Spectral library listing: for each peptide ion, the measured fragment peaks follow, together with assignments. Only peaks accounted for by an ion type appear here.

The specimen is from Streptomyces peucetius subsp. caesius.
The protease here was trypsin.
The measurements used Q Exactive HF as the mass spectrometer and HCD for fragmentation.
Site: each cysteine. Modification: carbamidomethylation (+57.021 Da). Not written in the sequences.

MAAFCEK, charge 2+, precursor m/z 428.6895
84.081	10	imm. K-17
102.055	4	imm. E
104.053	100	imm. M
120.081	9	imm. F
129.103	18	y1-18
130.087	6	y1-17
133.043	9	imm. C(cam)
147.113	12	y1
175.090	64	a2
203.086	25	b2
258.145	13	y2-18
274.122	5	b3
276.155	12	y2
290.153	4	internal AAF
379.145	6	internal AFC
436.186	29	y3
583.255	13	y4
654.291	18	y5
725.327	15	y6
Chance of being right: 0.99

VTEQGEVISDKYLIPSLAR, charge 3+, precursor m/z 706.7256
173.128	24	a2
175.119	36	y1
183.113	19	b2-18
201.123	11	b2
286.142	17	internal GEV
297.120	11	internal EQG-18
312.156	9	b3-18
315.128	9	internal EQG
543.327	100	y5
656.414	25	y6
769.496	32	y7
828.434	11	b15-17^2+
932.554	23	y8
1175.658	12	y10
1262.717	29	y11
1375.791	15	y12
Chance of being right: 0.90

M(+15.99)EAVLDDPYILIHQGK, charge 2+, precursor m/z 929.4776
129.103	10	y1-18
136.076	6	imm. Y
143.118	8	internal AV-28
147.113	4	y1
171.113	5	internal AV
201.087	4	internal EA
204.135	3	y2
213.087	10	b2-64
233.130	4	internal PY-28
249.091	14	a2
251.152	4	internal IH
259.075	16	b2-18
261.125	5	internal PY
266.126	17	internal HQ
277.086	75	b2
284.124	22	b3-64
300.155	4	internal EAV
314.181	7	y3-18
315.165	9	y3-17
320.127	4	a3
330.112	6	b3-18
332.193	12	y3
348.122	100	b3
374.206	6	internal PYI
383.193	8	b4-64
419.196	21	a4
447.192	25	b4
451.240	6	y4-18
469.252	47	y4
487.290	7	internal PYIL
489.235	4	internal DPYI
492.292	4	internal LIHQ
582.334	14	y5
695.420	21	y6
808.508	9	y7
1068.619	48	y9
1183.647	13	y10
1298.681	17	y11
1411.764	22	y12
1581.865	3	y14
Chance of being right: 0.99

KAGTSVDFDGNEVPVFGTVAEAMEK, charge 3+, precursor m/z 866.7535
197.129	43	internal VP
200.139	4	b2
226.082	5	internal NE-18
235.107	5	internal DF-28
240.135	5	b3-17
244.093	6	internal NE
258.145	7	y2-18
263.103	7	internal DF
287.100	5	internal DGN
301.114	5	internal GNE
344.196	11	internal PVF
401.217	4	internal PVFG
407.196	8	y3
416.141	6	internal DGNE
445.241	4	b5
478.231	22	y4
502.263	5	internal PVFGT
526.297	4	b6-18
544.310	17	b6
601.331	6	internal PVFGTV
602.761	5	b12-17^2+
607.277	11	y5
611.276	19	b12^2+
639.821	13	y12^2+
659.335	22	b7
678.321	22	y6
777.392	12	y7
806.397	10	b8
878.425	10	y8
921.426	18	b9
935.454	32	y9
978.443	11	b10
1064.500	8	y10-18
1082.520	57	y10
1092.488	15	b11
1181.581	8	y11
1203.512	7	b12-18
1204.518	8	b12-17
1221.541	42	b12
1260.623	8	y12-18
1278.642	100	y12
1292.608	5	a13
1302.594	8	b13-18
1303.569	5	b13-17
1320.607	34	b13
Chance of being right: 0.99

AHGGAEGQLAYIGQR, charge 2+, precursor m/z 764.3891
110.072	47	imm. H
158.092	3	y1-17
175.119	18	y1
181.109	27	a2
195.088	7	internal HG
209.104	100	b2
248.114	7	b3-18
252.108	4	internal HGG
266.125	18	b3
323.146	10	b4
360.200	13	y3
366.188	4	a5
394.184	10	b5
473.286	9	y4
523.224	6	b6
636.346	11	y5
707.385	14	y6
728.869	17	y14^2+
755.386	3	p-18^2+
755.887	4	p-18^2+ iso1
820.471	13	y7
821.390	4	b9
892.421	5	b10
1005.551	28	y9
1055.490	4	b11
1117.574	3	y10-17
1134.593	15	y10
1205.634	9	y11
1262.644	22	y12
1301.650	3	y13-18
1302.642	4	y13-17
1319.673	91	y13
Chance of being right: 0.99